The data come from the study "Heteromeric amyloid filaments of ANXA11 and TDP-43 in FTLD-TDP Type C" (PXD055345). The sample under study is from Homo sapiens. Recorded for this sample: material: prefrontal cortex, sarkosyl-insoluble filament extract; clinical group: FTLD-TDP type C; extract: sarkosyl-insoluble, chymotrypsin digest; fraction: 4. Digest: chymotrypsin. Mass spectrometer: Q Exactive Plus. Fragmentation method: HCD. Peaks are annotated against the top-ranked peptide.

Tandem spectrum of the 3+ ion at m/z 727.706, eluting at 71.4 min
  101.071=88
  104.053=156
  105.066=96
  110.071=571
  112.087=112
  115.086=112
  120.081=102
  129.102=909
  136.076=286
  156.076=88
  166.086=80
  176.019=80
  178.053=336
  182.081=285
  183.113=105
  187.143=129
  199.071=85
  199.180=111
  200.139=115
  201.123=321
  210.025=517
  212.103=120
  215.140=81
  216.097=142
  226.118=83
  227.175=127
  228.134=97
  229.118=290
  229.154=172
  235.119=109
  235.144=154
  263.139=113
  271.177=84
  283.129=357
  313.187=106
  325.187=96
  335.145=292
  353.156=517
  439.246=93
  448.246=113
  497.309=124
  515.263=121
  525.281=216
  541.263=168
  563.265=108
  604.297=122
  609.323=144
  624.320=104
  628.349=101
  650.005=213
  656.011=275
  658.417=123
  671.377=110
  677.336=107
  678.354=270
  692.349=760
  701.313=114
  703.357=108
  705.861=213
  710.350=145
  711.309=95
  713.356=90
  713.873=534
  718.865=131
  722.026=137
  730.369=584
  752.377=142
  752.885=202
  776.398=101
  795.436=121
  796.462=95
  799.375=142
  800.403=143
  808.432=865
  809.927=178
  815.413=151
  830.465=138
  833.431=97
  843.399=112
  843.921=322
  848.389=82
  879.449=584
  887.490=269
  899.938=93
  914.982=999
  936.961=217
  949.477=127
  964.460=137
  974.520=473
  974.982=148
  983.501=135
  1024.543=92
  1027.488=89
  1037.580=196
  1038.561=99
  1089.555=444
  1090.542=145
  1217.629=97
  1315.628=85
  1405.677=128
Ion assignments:
  658.417 y6
  830.465 y8 +GD
  887.490 y9 +G
  974.520 y10 +S
  1089.555 y11 +D
  1217.629 y12 +K
  609.323 y12^2
  1405.677 y14 +GM
  703.357 y14^2
  752.885 y15^2 +V
  914.982 y18^2 +PNI
  983.501 y19^2 +H
  656.011 y19^3
  216.097 b2 +SQ
  353.156 b3 +H
  677.336 b6 +PNI
  776.398 b7 +V
  833.431 b8 +G
  964.460 b9 +M
  604.297 b11^2 +KD
  271.177 y5-18^2
  974.982 y19-17^2
  199.071 b2-17
  335.145 b3-18
  815.413 b8-18
  722.026 precursor-17^3
  325.187 int(PNI)
  101.071 Q immonium
  104.053 M immonium
  110.071 H immonium
  112.087 R-17 immonium
Candidates, best first:
#1 SQHPNIVGMKDSGGDVTRIGL, confident, 99%
Bonds covered: 11 of 20 | Order taken from the database: S1-Q2, P4-I6, G14-D15, V16-L21